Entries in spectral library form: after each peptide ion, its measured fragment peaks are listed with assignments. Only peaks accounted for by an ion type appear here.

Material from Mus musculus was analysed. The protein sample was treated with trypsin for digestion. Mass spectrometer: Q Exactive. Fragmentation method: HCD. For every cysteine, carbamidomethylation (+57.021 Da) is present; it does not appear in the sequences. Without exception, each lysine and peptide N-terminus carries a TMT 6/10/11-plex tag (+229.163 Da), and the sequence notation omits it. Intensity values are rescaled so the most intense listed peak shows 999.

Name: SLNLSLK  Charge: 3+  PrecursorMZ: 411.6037
230.170 (344) whole tag
289.207 (42) a(1)
317.202 (298) b(1)
359.248 (37) y(1)-NH3
376.275 (950) y(1)
402.291 (93) a(2)
430.286 (394) b(2)
489.359 (514) y(2)
516.334 (168) a(3)
544.328 (999) b(3)
558.381 (35) y(3)-H2O
576.391 (274) y(3)
629.417 (92) a(4)
657.412 (124) b(4)
726.434 (79) b(5)-H2O
744.443 (35) b(5)
Match probability: 0.99